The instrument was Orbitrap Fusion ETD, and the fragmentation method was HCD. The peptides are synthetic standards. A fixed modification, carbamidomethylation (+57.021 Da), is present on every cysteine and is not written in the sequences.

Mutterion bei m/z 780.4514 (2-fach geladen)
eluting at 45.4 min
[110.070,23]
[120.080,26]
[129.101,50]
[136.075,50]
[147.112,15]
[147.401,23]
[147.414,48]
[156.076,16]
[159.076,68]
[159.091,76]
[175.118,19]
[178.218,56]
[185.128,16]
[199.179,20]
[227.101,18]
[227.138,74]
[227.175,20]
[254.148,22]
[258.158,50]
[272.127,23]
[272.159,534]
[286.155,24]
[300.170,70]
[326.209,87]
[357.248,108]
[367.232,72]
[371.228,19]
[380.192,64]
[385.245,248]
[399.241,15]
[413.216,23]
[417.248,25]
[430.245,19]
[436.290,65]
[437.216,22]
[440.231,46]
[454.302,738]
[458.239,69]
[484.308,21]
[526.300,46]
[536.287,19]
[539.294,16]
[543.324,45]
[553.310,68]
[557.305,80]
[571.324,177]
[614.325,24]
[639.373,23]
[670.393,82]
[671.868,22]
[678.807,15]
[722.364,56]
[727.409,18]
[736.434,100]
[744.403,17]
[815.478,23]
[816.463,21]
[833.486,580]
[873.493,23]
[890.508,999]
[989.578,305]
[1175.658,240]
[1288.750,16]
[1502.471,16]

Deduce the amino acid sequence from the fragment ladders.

Precursor at m/z 780.4514 and 2+, hence neutral mass 1558.888 Da.

y-ion ladder, read starting at the C-terminus, from H2O plus a proton (19.018):
y1 147.112: +128.094 = K
y3 357.248: +210.136 = possibly L/I + P (order not shown)
y4 454.302: +97.054 = P
y6 639.373: +185.071 = possibly A + N, or G + Q (order not shown)
y7 736.434: +97.061 = P
y8 833.486: +97.052 = P
y9 890.508: +57.022 = G
y10 989.578: +99.070 = V
y11 1175.658: +186.080 = W
y12 1288.750: +113.092 = L/I
Going from the last y ion to the whole peptide (MH+): 271.15 = possibly D + R (order not shown)

Reading from the N-terminal end, the b series starts at a proton (1.007):
b2 159.076: +158.069 = possibly A + S, or G + T (order not shown)
b3 272.159: +113.083 = L/I
b4 385.245: +113.086 = L/I
b5 571.324: +186.079 = W
b6 670.393: +99.069 = V
b7 727.409: +57.016 = G

What the steps support is [gap 158.069]LLWVGPP[gap 185.071]P[gap 210.136]K; they leave the rest open. L stands for leucine or isoleucine, which have the same mass.

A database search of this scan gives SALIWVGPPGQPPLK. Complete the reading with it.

The gap of 158.069 is SA, calculated 158.069.
The gap of 185.071 is GQ, calculated 185.080.
The gap of 210.136 is PL, calculated 210.137.
Calculated mass 1558.887 Da; observed 1558.888 Da.

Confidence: 0.99
Peak assignments:
| m/z | ion |
|---|---|
| 147.112 | y1 +K |
| 357.248 | y3 +PL |
| 454.302 | y4 +P |
| 639.373 | y6 +GQ |
| 736.434 | y7 +P |
| 833.486 | y8 +P |
| 417.248 | y8^2+ |
| 890.508 | y9 +G |
| 989.578 | y10 +V |
| 1175.658 | y11 +W |
| 1288.750 | y12 +I |
| 159.076 | b2 +SA |
| 272.159 | b3 +L |
| 385.245 | b4 +I |
| 571.324 | b5 +W |
| 670.393 | b6 +V |
| 727.409 | b7 +G |
| 129.101 | y1-H2O |
| 436.290 | y4-H2O |
| 816.463 | y8-NH3 |
| 873.493 | y9-NH3 |
| 254.148 | b3-H2O |
| 367.232 | b4-H2O |
| 553.310 | b5-H2O |
| 543.324 | a5 |
| 185.128 | int. AL |
| 199.179 | int. LI-CO |
| 227.175 | int. LI |
| 258.158 | int. WV-CO |
| 286.155 | int. WV |
| 300.170 | int. IW |
| 380.192 | int. PPGQ |
| 399.241 | int. IWV |
| 440.231 | int. WVGP |
| 159.091 | immonium W |